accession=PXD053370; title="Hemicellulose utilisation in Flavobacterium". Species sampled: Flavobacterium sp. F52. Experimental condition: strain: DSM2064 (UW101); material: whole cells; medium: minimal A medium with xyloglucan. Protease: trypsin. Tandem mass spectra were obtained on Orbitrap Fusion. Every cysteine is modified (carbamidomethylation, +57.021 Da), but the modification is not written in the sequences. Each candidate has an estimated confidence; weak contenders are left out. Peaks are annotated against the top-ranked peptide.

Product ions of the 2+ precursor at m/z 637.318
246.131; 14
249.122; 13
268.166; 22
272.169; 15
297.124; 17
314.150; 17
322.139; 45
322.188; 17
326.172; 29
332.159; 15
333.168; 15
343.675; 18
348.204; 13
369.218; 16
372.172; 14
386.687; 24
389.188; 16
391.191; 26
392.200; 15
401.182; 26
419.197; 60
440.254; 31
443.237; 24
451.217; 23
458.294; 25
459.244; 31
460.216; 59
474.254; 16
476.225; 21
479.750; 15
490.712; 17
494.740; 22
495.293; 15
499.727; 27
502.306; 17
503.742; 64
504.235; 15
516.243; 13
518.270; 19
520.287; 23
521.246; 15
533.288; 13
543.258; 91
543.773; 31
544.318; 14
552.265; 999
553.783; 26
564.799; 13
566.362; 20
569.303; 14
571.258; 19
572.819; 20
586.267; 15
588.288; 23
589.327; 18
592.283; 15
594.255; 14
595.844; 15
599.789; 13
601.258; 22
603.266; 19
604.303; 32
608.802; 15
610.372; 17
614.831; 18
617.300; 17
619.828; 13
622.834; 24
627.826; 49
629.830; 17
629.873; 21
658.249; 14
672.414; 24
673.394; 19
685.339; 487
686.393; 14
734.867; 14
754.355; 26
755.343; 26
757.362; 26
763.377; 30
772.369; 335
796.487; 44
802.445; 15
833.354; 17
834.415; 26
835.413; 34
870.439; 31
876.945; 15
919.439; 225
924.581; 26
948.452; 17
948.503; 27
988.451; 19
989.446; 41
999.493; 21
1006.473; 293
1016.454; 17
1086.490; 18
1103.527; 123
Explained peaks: b3 268.166, PSF-H2O internal 314.150, SFS internal 322.139, y2 322.188, PSF internal 332.159, y6++ 386.687, y7-H2O++ 451.217, y3 459.244, y7++ 460.216, y8-H2O++ 494.740, y8++ 503.742, PSFSP internal 516.243, y9-H2O++ 543.258, y9++ 552.265, y4-NH3 571.258, y4 588.288, y10++ 608.802, y5 685.339, y6-H2O 754.355, y6-NH3 755.343, y6 772.369, y7 919.439, y8-H2O 988.451, y8-NH3 989.446, y8 1006.473, y9-NH3 1086.490, y9 1103.527
Candidates:
1) GIPSFSPEHFR, confident
Modified residues: none; Theoretical neutral mass: 1272.6251 Da; Bonds covered: 9 of 10; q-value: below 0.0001; From protein: Peptide chain release factor 3 (prfC, A0ABY0M6B8); Position in protein: 387-397; Precursor neutral mass: 1272.621 Da; Order taken from the database: F10-R11